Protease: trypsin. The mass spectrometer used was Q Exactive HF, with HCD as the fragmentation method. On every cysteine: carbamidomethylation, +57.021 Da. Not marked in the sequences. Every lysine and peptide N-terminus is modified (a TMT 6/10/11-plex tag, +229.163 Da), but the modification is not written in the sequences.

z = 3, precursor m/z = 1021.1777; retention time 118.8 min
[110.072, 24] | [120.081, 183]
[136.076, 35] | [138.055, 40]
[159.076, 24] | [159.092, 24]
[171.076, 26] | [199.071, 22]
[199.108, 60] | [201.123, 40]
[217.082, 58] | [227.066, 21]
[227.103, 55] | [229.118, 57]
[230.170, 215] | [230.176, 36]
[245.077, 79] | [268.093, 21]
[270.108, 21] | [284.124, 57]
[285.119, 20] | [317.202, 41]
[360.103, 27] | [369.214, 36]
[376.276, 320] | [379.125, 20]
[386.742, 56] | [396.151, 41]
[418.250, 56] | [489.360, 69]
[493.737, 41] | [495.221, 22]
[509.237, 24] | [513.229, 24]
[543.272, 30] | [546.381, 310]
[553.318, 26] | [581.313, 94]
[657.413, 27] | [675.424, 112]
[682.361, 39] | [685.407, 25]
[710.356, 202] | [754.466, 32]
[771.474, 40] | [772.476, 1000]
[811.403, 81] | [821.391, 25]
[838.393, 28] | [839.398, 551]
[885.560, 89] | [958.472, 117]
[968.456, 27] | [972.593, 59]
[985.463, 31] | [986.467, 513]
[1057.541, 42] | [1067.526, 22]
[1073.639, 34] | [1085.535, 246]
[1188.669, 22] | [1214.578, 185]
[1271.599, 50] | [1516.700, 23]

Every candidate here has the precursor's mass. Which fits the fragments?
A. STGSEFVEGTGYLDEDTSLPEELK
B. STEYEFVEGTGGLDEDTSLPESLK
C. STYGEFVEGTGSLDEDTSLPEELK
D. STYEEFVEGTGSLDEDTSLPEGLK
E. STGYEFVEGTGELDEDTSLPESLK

The answer is D, STYEEFVEGTGSLDEDTSLPEGLK.

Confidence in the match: 0.99
Annotation:
- y5, 772.476
- b5, 839.398
- b6, 986.467
- y1, 376.276
- y3, 546.381
- b7, 1085.535
- whole tag, 230.170
- b4, 710.356
- b8, 1214.578
- F immonium, 120.081
- a6, 958.472
- y4, 675.424
- b3, 581.313
- y6, 885.560
- a5, 811.403
- int DE, 245.077
- y2, 489.360
- int PE-CO, 199.108
- y7, 972.593
- int DT, 217.082
- int PEG, 284.124
- int VE, 229.118
- b2, 418.250
- y5²⁺, 386.742
- int PE, 227.103
- b9, 1271.599
- a7, 1057.541
- b1, 317.202
- int SL, 201.123
- a4, 682.361
- Y immonium, 136.076
- y8, 1073.639
- y5-H2O, 754.466
- int DED, 360.103
- b6-H2O, 968.456
- y4-H2O, 657.413
- a3, 553.318
- b5-H2O, 821.391
- int GT, 159.076
- b12, 1516.700
- int DT-H2O, 199.071
- b7-H2O, 1067.526
- y9, 1188.669
- int DE-H2O, 227.066